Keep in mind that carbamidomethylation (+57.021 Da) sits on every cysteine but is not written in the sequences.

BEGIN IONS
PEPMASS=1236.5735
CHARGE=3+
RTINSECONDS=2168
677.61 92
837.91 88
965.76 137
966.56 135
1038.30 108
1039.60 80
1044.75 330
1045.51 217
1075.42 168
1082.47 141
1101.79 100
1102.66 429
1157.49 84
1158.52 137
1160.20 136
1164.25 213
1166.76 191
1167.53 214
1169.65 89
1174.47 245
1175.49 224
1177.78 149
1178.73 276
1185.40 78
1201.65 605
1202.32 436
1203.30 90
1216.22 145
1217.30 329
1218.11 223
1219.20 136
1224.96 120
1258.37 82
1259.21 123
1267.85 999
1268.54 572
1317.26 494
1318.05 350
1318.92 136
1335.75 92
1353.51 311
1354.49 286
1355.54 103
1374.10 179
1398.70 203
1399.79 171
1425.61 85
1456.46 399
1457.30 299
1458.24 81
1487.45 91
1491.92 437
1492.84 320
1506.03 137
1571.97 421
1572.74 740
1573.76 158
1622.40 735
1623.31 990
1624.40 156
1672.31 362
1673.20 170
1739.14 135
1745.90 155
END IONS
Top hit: AFFVTCADYVTTEDGTGVVHIAPAFGEDDYQVGR
P(correct): 99%
Alternative assignments: none close
Theoretical neutral mass: 3706.6886 Da
Error: +2.7 ppm
Matched intensity: 42%
Bonds covered: 17 of 33
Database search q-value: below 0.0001
From protein: Isoleucine--tRNA ligase (ileS, A0AAC9W1N0)
Organism: Eubacterium limosum
Precursor neutral mass: 3706.699 Da
Peaks accounted for:
| m/z | ion |
|---|---|
| 1267.85 | y24 2+ |
| 1622.40 | y30 2+ |
| 1317.26 | y25 2+ |
| 1491.92 | y28 2+ |
| 1571.97 | y29 2+ |
| 1456.46 | y27 2+ |
| 1044.75 | y20 2+ |
| 1217.30 | y23 2+ |
| 1353.51 | y12 |
| 1354.49 | y12 isotope |
| 1174.47 | b10 |
| 1175.49 | b10 isotope |
| 1167.53 | y10-H2O |
| 1164.25 | y32 3+ |
| 1398.70 | y26 2+ |
| 1166.76 | y22 2+ |
| 1075.42 | b9 |
| 965.76 | y18 2+ |
| 1739.14 | b32 2+ |
| 1038.30 | y9 |
| 1335.75 | b25 2+ |
| 837.91 | y15 2+ |
| 1185.40 | y10 |

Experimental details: In terms of species, the sample is from Eubacterium limosum. Conditions of this sample: strain: ATCC 8486; genome: CP019962.1; material: cells; treatment: gamma-butyrobetaine as growth substrate; dose: 50 mM; medium: defined anaerobic low salt medium. Proteolysis was carried out with trypsin. The data come from Orbitrap Fusion. Expect fragment mass errors of up to 0.5 m/z.